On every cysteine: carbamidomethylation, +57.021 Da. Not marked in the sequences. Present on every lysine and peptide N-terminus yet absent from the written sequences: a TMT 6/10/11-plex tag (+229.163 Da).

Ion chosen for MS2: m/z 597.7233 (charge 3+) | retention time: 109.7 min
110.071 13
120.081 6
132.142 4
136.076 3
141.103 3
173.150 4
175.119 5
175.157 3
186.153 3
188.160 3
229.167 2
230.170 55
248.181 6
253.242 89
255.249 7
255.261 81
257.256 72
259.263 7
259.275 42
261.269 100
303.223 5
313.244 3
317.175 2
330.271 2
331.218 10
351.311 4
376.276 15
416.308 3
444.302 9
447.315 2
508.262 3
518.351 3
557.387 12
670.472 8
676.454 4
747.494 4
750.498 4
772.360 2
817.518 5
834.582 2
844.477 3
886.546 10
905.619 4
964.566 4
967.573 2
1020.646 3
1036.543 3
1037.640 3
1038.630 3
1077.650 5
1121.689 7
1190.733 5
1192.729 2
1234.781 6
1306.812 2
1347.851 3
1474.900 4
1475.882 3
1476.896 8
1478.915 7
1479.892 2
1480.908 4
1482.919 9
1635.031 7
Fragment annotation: intact tag = 230.170, y1+ = 376.276, b3+ = 557.387, b6+ = 886.546, b1+ = 331.218, b2+ = 444.302, b4+ = 670.472, y6+ = 1121.689, y7+ = 1234.781, a1+ = 303.223, y4+ = 905.619, a2+ = 416.308, y5+ = 1020.646, y8+ = 1347.851, y3+ = 834.582
Top candidate: TILLTDATKK [90%]
Modifications: only the fixed ones; Elemental formula: C73[13C]12H150N15[15N]3O22; Calculated mass: 1790.1486 Da; Bond coverage: 8 of 9; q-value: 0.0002; Protein: Caspase family p20 domain-containing protein (MGAL_10B021956, A0A8B6H770); Protein positions: 66-75; Organism: Mytilus galloprovincialis; Neutral mass: 1790.148 Da; Residues whose order the peaks leave open: T8-K9

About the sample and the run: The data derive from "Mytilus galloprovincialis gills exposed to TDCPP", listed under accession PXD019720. Organism of origin: Mytilus galloprovincialis. Sample conditions: run type: fraction series; material: gills; mixed conditions: control, solvent control (acetone) and TDCPP 10 µg/L at 7 and 28 days; extract: high pH reversed-phase peptide fraction; fraction: fraction 7. The sample was digested using trypsin. The peptides were measured on LTQ Orbitrap Elite.